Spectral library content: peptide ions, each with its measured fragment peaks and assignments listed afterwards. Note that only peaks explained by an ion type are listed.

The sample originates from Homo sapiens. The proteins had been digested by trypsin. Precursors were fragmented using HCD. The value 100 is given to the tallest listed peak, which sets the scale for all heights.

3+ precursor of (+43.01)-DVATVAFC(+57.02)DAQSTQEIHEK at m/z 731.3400
110.072  9 immonium H
120.081  100 immonium F
129.103  31 y1-H2O
133.043  9 immonium C(cam)
147.113  9 y1
159.040  6 b1
173.129  17 TV-CO internal
191.118  16 AF-CO internal
201.123  18 TV internal
219.114  6 AF internal
230.113  6 a2
254.150  20 VAT-H2O internal
258.109  87 b2
272.162  22 VAT internal
276.066  7 C(+57.02)D internal
329.147  39 b3
347.101  7 C(+57.02)DA internal
412.181  35 b4-H2O
413.220  43 y3
423.133  7 FC(+57.02)D internal
430.195  10 b4
511.253  22 b5-H2O
526.299  9 y4
655.340  7 y5
783.399  7 y6
884.447  25 y7
971.479  43 y8
1099.537  8 y9
1170.585  16 y10
1285.610  15 y11
1445.631  10 y12
ID confidence: very strong